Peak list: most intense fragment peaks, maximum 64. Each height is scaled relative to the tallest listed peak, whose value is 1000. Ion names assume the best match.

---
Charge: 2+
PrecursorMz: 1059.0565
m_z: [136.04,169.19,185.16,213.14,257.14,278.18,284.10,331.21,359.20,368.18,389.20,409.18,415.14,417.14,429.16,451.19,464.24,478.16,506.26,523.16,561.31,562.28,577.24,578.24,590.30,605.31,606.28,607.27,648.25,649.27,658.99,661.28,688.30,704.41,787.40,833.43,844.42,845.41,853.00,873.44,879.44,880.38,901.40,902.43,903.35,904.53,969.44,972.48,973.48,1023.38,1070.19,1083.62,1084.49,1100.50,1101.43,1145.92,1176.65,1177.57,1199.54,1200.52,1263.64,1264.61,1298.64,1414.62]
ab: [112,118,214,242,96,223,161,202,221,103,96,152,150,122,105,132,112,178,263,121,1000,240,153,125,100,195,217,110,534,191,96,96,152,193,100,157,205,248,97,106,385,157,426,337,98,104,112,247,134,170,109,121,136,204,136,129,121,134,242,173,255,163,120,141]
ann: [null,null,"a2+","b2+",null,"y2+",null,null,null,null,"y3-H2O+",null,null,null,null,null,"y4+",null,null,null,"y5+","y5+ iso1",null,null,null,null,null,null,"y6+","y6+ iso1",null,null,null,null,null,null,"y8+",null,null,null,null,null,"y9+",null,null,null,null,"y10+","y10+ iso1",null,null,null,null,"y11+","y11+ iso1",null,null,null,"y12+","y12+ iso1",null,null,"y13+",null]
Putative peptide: VLTPGGFFVVQAGPVSPGEMK, secure, 99%
Mods: none
Molecular formula: C98H153N23O27S
Precursor error: -2.0 ppm
Intensity explained: 40%
Bonds covered: 11 of 20
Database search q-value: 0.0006
From protein: Polyamine aminopropyltransferase (speE, Q117N7)
Taxon: Trichodesmium erythraeum
Measured neutral mass: 2116.098 Da
Order taken from the database: V1-L2, T3-F8, P14-V15, G18-E19, M20-K21

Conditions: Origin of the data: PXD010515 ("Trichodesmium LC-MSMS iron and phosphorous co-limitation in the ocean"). Taxonomy: Trichodesmium erythraeum IMS101. Conditions of this sample: strain: IMS101. Proteins were cut into peptides with trypsin. The mass spectrometer was Orbitrap Fusion. Fragment m/z values are accurate only to about 0.5.